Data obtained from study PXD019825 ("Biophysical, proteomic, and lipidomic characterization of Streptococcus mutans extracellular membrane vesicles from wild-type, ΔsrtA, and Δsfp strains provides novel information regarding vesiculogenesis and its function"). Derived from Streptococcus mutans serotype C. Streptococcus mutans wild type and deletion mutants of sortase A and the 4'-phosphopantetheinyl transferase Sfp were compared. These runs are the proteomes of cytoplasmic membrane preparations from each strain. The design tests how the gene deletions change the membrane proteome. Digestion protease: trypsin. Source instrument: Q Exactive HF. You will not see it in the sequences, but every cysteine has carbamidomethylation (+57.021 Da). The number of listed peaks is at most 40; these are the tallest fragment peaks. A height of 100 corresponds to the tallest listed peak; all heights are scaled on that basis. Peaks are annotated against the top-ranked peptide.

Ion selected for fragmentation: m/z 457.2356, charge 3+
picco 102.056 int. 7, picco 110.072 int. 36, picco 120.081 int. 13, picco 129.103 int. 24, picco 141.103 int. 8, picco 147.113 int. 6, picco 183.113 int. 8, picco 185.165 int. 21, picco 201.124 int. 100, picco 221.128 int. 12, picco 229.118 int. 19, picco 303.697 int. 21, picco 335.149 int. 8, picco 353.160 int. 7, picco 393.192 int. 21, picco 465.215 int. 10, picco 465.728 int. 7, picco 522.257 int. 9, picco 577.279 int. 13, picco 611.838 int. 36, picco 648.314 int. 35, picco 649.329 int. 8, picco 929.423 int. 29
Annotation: {"y2 +CR": 335.149, "y4 +IE": 577.279, "y5 +A": 648.314, "y6++ +H": 393.192, "y8 +SG": 929.423, "y8++": 465.215, "b2 +DI": 229.118, "a2": 201.124, "immonium E": 102.056, "immonium H": 110.072}
Suggested sequence: DIVISGHAIECR (confident)
Chemical formula: C57H96N18O19S
Bond coverage: 6 of 11
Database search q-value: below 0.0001
Protein: Biotin carboxylase (IGS65_000110, A0AAX1K2Z3)
Position in protein: 328-339
Organism: Streptococcus mutans
Precursor neutral mass: 1368.685 Da